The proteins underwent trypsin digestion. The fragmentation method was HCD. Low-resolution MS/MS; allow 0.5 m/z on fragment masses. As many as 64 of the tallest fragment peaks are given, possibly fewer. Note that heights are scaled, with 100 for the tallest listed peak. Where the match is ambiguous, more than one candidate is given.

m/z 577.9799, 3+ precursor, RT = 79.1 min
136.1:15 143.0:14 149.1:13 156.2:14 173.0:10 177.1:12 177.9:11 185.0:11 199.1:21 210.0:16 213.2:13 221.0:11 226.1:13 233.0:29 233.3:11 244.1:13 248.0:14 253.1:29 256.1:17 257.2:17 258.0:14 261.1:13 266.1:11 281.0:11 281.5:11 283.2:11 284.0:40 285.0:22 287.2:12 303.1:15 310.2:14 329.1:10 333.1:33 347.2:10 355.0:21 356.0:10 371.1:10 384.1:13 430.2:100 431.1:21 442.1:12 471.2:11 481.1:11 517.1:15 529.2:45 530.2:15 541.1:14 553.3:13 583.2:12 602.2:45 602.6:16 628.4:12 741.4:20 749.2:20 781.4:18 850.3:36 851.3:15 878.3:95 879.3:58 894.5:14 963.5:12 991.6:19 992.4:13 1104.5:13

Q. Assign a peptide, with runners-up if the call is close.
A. (cam)-LRC(cam)DFEILVVPWK
Assignment confidence: 85%

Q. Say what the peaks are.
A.
mz,ion
430.2,y3
878.3,b6
879.3,b6 isotope
529.2,y4
602.2,b4 or b9^2+
333.1,y2
431.1,y3 isotope
741.4,y6
749.2,b5
781.4,y12^2+
530.2,y4 isotope
143.0,a1
244.1,b3^2+
1104.5,b8
628.4,y5
371.1,y6^2+